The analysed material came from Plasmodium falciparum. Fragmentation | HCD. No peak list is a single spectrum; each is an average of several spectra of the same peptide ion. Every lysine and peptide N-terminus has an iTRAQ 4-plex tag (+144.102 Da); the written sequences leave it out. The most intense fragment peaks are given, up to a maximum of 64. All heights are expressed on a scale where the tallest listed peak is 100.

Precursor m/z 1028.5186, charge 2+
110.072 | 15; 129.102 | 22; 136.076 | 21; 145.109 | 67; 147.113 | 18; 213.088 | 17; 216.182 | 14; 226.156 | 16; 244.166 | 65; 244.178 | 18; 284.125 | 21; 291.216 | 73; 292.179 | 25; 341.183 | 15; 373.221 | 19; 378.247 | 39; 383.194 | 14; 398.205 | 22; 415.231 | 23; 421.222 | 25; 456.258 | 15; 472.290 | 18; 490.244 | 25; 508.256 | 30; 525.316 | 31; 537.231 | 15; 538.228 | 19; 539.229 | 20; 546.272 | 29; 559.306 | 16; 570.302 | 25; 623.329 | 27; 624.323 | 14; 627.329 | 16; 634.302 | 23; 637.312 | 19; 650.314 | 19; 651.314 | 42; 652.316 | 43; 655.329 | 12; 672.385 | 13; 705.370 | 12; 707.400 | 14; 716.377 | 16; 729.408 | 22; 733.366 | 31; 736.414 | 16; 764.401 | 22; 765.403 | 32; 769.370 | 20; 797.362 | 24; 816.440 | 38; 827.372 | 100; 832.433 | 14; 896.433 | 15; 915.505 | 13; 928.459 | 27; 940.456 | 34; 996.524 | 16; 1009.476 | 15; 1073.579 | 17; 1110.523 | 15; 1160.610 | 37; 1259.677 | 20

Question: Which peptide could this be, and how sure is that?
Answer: VEM(ox)NYVSGTVSGFFSK (99%)

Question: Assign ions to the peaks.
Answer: 291.216: y1, 145.109: intact tag, 378.247: y2, 816.440: y6, 1160.610: y10, 525.316: y3, 733.366: b5-CH4SO, 570.302: b4-CH4SO, 797.362: b5, 634.302: b4, 729.408: y5, 136.076: immonium Y, 769.370: a5, 1259.677: y11, 373.221: b2, 244.178: b1, 1073.579: y9, 996.524: precursor-CH4SO++, 456.258: b3-CH4SO, 896.433: b6, 216.182: a1, 832.433: b6-CH4SO, 672.385: y4, 915.505: y7